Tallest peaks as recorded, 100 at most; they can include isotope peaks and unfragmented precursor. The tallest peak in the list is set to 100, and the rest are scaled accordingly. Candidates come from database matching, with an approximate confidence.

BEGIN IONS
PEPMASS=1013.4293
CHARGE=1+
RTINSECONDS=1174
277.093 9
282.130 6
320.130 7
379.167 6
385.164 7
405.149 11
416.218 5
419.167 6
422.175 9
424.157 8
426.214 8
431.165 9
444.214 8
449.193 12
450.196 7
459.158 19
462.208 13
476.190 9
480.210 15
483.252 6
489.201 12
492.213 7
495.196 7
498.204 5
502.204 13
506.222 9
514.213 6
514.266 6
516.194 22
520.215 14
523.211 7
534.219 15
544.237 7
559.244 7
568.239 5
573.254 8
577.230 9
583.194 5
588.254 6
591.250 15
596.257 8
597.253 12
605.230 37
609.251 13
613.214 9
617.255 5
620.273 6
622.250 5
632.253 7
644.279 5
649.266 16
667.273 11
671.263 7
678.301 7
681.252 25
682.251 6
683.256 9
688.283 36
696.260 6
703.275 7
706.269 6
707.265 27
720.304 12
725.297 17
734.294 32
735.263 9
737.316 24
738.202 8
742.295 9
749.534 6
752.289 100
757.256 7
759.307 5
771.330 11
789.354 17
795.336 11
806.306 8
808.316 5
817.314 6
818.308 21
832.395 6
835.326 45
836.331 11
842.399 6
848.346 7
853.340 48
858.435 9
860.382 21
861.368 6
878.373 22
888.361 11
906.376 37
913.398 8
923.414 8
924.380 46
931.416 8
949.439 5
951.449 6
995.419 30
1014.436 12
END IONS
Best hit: FEQEM[Oxidation]ATAA [very strong]
Monoisotopic mass: 1012.4172 Da
Precursor mass error: +4.8 ppm
Backbone bonds with an ion: 7 of 8
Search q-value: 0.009
Precursor neutral mass: 1012.422 Da
Residues whose order the peaks leave open: F1-E2
Matched peaks: internal M[Oxidation]AT 320.130, internal QEM[Oxidation] 405.149, y5-CH4SO 416.218, y5-H2O 462.208, y5 480.210, a4 506.222, b4 534.219, y6-H2O 591.250, y6 609.251, b5-CH4SO 617.255, b5 681.252, b5+i 682.251, b6-CH4SO 688.283, b6-NH3 735.263, y7 737.316, b6 752.289, b7-H2O 835.326, b7-H2O+i 836.331, y8-H2O 848.346, b7 853.340, b8-CH4SO 860.382, b8-H2O 906.376, b8 924.380, precursor-H2O 995.419

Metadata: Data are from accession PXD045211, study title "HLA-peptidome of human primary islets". The biological material was derived from Homo sapiens. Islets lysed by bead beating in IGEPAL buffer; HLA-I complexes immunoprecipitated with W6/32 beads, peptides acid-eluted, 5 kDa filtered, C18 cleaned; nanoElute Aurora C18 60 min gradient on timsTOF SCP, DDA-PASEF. Experimental condition: material: pancreatic islets; clinical group: non-diabetic donor; treatment: none (untreated); extract: HLA class I-bound peptides (W6/32 immunoprecipitation). Note that the peptides were measured with no protease digestion. These spectra were measured on timsTOF SCP.